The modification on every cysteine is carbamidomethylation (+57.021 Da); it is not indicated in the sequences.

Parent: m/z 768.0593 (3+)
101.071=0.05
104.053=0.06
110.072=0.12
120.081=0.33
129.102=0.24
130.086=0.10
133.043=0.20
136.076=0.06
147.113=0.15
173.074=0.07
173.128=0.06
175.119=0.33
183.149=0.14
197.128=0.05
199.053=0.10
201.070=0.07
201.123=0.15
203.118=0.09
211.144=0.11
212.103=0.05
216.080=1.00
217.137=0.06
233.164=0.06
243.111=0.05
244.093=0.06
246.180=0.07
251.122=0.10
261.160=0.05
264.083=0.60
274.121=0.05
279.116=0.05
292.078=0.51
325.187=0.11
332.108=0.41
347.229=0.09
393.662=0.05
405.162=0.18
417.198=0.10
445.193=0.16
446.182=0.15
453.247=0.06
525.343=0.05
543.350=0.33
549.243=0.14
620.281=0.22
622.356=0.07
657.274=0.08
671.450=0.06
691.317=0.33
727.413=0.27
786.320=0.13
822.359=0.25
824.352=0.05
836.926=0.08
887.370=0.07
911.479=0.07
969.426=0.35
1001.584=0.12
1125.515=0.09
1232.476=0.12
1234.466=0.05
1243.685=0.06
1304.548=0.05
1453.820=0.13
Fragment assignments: 147.113 -> y1 +K, 246.180 -> y2 +V, 347.229 -> y3 +T, 543.350 -> y5 +PV, 671.450 -> y6 +K, 1001.584 -> y9 +GCL, 1243.685 -> y11 +NQ, 1453.820 -> y13 +PL, 727.413 -> y13++, 292.078 -> b2 +CM, 405.162 -> b3 +I, 129.102 -> y1-H2O, 130.086 -> y1-NH3, 525.343 -> y5-H2O, 133.043 -> a1, 264.083 -> a2, 325.187 -> internal PLN, 332.108 -> internal SED, 445.193 -> internal ISED, 453.247 -> internal PLNQ, 101.071 -> imm Q, 104.053 -> imm M
Ranked matches: {"CMISEDIPLNQGCLKPVTVK": 0.99}
Modified residues: only the fixed ones; Formula: C98H168N26O31S3; Error: +1.3 ppm; Source protein: 5-oxoprolinase (NCU04569, V5INS7); Protein positions: 1080-1099; Measured neutral mass: 2301.156 Da; Residues the ladder does not order: C1-M2, S4-I7, P8-L9, N10-Q11, G12-L14, P16-V17

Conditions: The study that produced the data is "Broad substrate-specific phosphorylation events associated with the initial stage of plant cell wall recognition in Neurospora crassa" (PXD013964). The sample is from Neurospora crassa. Recorded for this sample: strain: FGSC 2489; genotype: wild type; medium: Vogel's salts, pre-grown on 2% sucrose; treatment: glucomannodextrins; dose: 2 mM; time: 2 minute. Enzymatic digestion was performed using trypsin. MS instrument: Q Exactive.